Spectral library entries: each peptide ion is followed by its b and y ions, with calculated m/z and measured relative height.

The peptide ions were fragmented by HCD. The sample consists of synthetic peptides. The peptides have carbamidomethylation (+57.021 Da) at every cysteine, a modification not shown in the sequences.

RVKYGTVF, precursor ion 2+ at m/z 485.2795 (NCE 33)
	166.0863 (100) <y1>
	256.1768 (18) <b2>
	265.1547 (50) <y2>
	302.6819 (9) <b5++>
	353.2057 (32) <b6++>
	384.2718 (52) <b3>
	402.7400 (48) <b7++>
	547.3351 (23) <b4>
	604.3566 (70) <b5>
	705.4042 (77) <b6>
	714.3821 (4) <y6>
	804.4727 (45) <b7>

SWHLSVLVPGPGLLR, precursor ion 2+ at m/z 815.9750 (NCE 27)
	175.1190 (4) <y1>
	411.1775 (44) <b3>
	524.2616 (29) <b4>
	555.3613 (1) <y5>
	611.2936 (15) <b5>
	612.3828 (3) <y6>
	679.4194 (44) <y13++>
	709.4355 (100) <y7>
	772.4590 (3) <y14++>
	808.5040 (32) <y8>
	823.4461 (30) <b7>
	921.5880 (42) <y9>
	922.5145 (38) <b8>
	1020.6564 (17) <y10>
	1107.6885 (56) <y11>
	1220.7725 (26) <y12>
	1357.8314 (1) <y13>

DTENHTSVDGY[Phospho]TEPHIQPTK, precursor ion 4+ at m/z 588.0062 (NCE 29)
	147.1128 (29) <y1>
	217.0819 (54) <b2>
	248.1605 (9) <y2>
	345.2133 (60) <y3>
	410.7374 (95) <y7++>
	450.8745 (15) <y11+++>
	473.2718 (9) <y4>
	489.2168 (44) <y12+++>
	586.3559 (13) <y5>
	647.2974 (12) <y10++>
	668.6335 (12) <y17+++>
	675.8081 (53) <y11++>
	711.6476 (32) <y18+++>
	733.3216 (100) <y12++>
	785.3060 (37) <b7>
	820.4676 (58) <y7>
	826.3718 (30) <y14++>
	876.8956 (11) <y15++>
	884.3745 (10) <b8>

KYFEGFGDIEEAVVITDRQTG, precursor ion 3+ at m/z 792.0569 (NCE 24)
	177.0870 (18) <y2>
	305.1456 (5) <y3>
	395.7063 (12) <y7++>
	445.2405 (8) <y8++>
	461.2467 (7) <y4>
	494.7747 (3) <y9++>
	568.2766 (5) <b4>
	576.2736 (42) <y5>
	593.7744 (7) <b10++>
	625.2980 (3) <b5>
	658.2957 (30) <b11++>
	677.3213 (88) <y6>
	693.8143 (73) <b12++>
	743.3484 (65) <b13++>
	773.3914 (13) <y14++>
	790.4053 (100) <y7>
	849.4247 (5) <b15++>
	889.4738 (67) <y8>
	899.9485 (7) <b16++>
	944.4149 (5) <b8>
	988.5422 (12) <y9>
	1035.5126 (13) <b18++>
	1057.4989 (7) <b9>
	1099.5419 (23) <b19++>
	1186.5415 (7) <b10>
	1188.6219 (5) <y11>
	1386.6212 (18) <b12>
	1485.6897 (3) <b13>

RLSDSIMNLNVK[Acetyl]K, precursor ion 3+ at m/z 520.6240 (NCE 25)
	147.1128 (8) <y1>
	280.1454 (2) <b5++>
	317.2183 (12) <y2>
	322.2105 (3) <y5++>
	336.6874 (2) <b6++>
	379.2320 (5) <y6++>
	402.2076 (4) <b7++>
	416.2867 (11) <y3>
	444.7522 (15) <y7++>
	459.2291 (5) <b8++>
	472.2514 (5) <b4>
	501.2943 (1) <y8++>
	515.7711 (8) <b9++>
	530.3297 (40) <y4>
	559.2834 (53) <b5>
	572.7926 (1) <b10++>
	622.3268 (3) <b11++>
	643.4138 (22) <y5>
	672.3675 (100) <b6>
	757.4567 (56) <y6>
	803.4080 (21) <b7>
	888.4971 (24) <y7>
	917.4509 (22) <b8>
	1030.5350 (1) <b9>
	1243.6464 (3) <b11>

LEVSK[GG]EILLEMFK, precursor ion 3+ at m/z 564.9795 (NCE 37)
	147.1128 (28) <y1>
	243.1339 (100) <b2>
	294.1812 (54) <y2>
	342.2024 (7) <b3>
	425.2217 (40) <y3>
	429.2344 (6) <b4>
	554.2643 (44) <y4>
	632.8521 (2) <y9++>
	667.3484 (61) <y5>
	671.3723 (8) <b5>
	676.3682 (3) <y10++>
	780.4324 (57) <y6>
	800.4149 (15) <b6>
	893.5165 (27) <y7>
	913.4989 (8) <b7>
	1022.5591 (29) <y8>
	1026.5830 (4) <b8>
	1351.7290 (4) <y10>

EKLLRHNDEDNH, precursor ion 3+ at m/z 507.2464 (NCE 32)
	156.0768 (61) <y1>
	258.1448 (5) <b2>
	270.1197 (29) <y2>
	371.2289 (11) <b3>
	385.1466 (5) <y3>
	440.6626 (4) <y7++>
	446.2616 (4) <b7++>
	503.7751 (4) <b8++>
	514.1892 (11) <y4>
	518.7132 (21) <y8++>
	568.2964 (3) <b9++>
	575.2552 (44) <y9++>
	625.8098 (11) <b10++>
	629.2162 (10) <y5>
	631.7972 (100) <y10++>
	640.4141 (2) <b5>
	682.8313 (8) <b11++>
	695.8447 (5) <y11++>
	743.2591 (8) <y6>

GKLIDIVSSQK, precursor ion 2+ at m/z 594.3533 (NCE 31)
	147.1128 (100) <y1>
	186.1237 (6) <b2>
	275.1714 (7) <y2>
	299.2078 (20) <b3>
	362.2034 (14) <y3>
	412.2918 (27) <b4>
	449.2354 (40) <y4>
	527.3188 (23) <b5>
	548.3038 (28) <y5>
	640.4028 (32) <b6>
	661.3879 (30) <y6>
	739.4713 (34) <b7>
	776.4149 (69) <y7>
	826.5033 (23) <b8>
	889.4989 (44) <y8>
	913.5353 (14) <b9>
	1002.5830 (21) <y9>
	1041.5939 (25) <b10>